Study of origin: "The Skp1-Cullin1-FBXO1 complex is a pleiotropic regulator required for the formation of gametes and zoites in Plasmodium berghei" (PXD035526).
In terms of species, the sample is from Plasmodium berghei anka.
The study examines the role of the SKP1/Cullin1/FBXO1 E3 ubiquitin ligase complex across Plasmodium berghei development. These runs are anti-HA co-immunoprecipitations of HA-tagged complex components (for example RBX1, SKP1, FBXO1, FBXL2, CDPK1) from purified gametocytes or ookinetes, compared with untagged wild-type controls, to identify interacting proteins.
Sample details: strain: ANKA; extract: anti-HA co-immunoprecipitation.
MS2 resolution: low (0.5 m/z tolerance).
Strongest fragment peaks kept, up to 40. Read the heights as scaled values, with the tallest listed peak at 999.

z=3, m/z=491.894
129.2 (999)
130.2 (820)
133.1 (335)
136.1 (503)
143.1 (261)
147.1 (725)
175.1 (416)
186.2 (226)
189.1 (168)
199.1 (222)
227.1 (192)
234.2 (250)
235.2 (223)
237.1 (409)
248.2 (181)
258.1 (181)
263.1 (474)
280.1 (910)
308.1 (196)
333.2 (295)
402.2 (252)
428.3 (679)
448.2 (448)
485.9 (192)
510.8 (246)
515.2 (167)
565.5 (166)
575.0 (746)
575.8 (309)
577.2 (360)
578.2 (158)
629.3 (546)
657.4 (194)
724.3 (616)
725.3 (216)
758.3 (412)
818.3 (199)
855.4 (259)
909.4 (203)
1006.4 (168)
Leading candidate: C(+57.02)FQEGKFEDSVK (prob. 0.99)
PTMs: carbamidomethylation on C1
Theoretical neutral mass: 1472.6606 Da
Neutral mass: 1472.660 Da
Stretches of unproven order: Q3-E4, G5-K6, S10-V11
Peak identities: [(147.1, "y1"), (333.2, "y3"), (448.2, "y4"), (577.2, "y5"), (724.3, "y6"), (909.4, "y8"), (657.4, "y11++"), (308.1, "b2"), (510.8, "y9-H2O++"), (133.1, "a1"), (280.1, "a2"), (485.9, "prec-H2O+++"), (578.2, "y5 iso1"), (725.3, "y6 iso1")]